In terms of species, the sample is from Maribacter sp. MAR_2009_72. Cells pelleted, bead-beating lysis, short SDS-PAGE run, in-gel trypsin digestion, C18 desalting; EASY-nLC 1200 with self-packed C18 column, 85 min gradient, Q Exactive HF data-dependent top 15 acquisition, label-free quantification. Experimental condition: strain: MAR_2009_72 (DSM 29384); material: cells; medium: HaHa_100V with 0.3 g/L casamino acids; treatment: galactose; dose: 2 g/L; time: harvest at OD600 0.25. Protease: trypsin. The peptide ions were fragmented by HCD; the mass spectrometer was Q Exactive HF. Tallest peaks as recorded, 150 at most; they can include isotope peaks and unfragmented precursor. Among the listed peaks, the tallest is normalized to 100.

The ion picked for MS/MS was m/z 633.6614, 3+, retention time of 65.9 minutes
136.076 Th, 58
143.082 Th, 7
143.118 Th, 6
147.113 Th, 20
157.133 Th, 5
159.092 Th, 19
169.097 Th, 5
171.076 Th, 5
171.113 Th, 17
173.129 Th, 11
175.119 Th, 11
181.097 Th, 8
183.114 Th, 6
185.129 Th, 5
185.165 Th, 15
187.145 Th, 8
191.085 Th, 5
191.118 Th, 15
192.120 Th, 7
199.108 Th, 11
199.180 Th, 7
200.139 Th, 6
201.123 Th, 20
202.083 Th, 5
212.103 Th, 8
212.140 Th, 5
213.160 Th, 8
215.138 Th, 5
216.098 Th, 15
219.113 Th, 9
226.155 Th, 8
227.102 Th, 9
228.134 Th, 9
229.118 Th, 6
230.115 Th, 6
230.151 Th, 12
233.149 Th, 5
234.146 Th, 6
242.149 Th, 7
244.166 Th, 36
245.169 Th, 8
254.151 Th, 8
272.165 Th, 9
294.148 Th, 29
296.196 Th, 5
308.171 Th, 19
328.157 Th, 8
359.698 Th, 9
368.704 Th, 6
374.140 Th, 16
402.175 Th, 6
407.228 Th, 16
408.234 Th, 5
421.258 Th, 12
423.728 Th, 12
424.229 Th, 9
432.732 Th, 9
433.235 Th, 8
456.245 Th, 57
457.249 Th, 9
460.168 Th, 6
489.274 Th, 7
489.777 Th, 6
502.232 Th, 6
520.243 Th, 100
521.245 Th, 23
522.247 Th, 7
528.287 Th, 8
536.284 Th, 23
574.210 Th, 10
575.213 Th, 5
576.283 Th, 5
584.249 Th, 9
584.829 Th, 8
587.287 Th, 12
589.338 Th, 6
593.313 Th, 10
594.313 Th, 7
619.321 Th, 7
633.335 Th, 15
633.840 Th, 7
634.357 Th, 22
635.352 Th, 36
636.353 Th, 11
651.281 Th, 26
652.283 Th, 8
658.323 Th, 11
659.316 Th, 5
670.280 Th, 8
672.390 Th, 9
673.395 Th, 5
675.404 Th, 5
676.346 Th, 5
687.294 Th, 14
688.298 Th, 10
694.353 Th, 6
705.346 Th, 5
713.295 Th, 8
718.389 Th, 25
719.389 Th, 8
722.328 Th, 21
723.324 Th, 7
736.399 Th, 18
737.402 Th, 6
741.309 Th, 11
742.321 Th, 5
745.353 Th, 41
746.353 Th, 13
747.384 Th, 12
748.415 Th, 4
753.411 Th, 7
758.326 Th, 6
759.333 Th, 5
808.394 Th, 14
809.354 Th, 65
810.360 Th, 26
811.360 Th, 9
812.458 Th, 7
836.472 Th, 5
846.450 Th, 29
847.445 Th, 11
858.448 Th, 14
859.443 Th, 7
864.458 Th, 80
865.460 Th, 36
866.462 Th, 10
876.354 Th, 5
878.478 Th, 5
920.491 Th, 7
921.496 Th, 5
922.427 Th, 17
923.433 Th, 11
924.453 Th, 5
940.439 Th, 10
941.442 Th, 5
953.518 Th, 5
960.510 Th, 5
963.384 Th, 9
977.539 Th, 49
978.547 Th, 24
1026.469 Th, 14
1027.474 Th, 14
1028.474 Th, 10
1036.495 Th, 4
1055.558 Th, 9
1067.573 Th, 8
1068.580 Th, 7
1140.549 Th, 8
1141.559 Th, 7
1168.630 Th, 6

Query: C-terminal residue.
Lysine, written K.

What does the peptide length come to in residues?
17 residues long.

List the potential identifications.
VAHIDVTQLLSAMPEM(ox)K
Match probability: 99%

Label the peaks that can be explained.
y1+: 147.113
y2+: 294.148
y4+: 520.243
y5+: 651.281
y6+: 722.328
y7+: 809.354
b2+: 171.113
b3+: 308.171
b4+: 421.258
b5+: 536.284
b6+: 635.352
b7+: 736.399
b7++: 368.704
b8+: 864.458
b8++: 432.732
b9+: 977.539
b9++: 489.274
b11++: 589.338
y2-CH4SO+: 230.151
y4-CH4SO+: 456.245
y4-H2O+: 502.232
y5-CH4SO+: 587.287
y6-CH4SO+: 658.323
y7-CH4SO+: 745.353
b7-H2O+: 718.389
b7-H2O++: 359.698
b8-H2O+: 846.450
b8-H2O++: 423.728
b9-NH3+: 960.510
a2+: 143.118
internal-VT-CO: 173.129
internal-VT-H2O: 183.114
internal-PE-CO: 199.108
internal-VT: 201.123
internal-TQ-H2O: 212.103
internal-PE: 227.102
internal-ID: 229.118
internal-TQ: 230.115
internal-QL: 242.149
internal-PEM(ox): 374.140
b8-H2O++ iso1: 424.229
b8++ iso1: 433.235
y4-CH4SO+ iso1: 457.249
b9++ iso1: 489.777
y4+ iso1: 521.245
y4+ iso2: 522.247
b6+ iso1: 636.353
y5+ iso1: 652.283
b7-H2O+ iso1: 719.389
b7+ iso1: 737.402
y7-CH4SO+ iso1: 746.353
y7+ iso1: 810.360
y7+ iso2: 811.360
b8+ iso1: 865.460
b8+ iso2: 866.462
b9+ iso1: 978.547
Likely interfering peptide: NSEENIALSMSQWYPK, 3+, precursor 632.96. Ions: b2+ 202.083, y2+ 244.166, y3+ 407.228, b4+ 460.168, b5+ 574.210, b6+ 687.294, b7+ 758.326, y6+ 808.394, y8+ 1026.469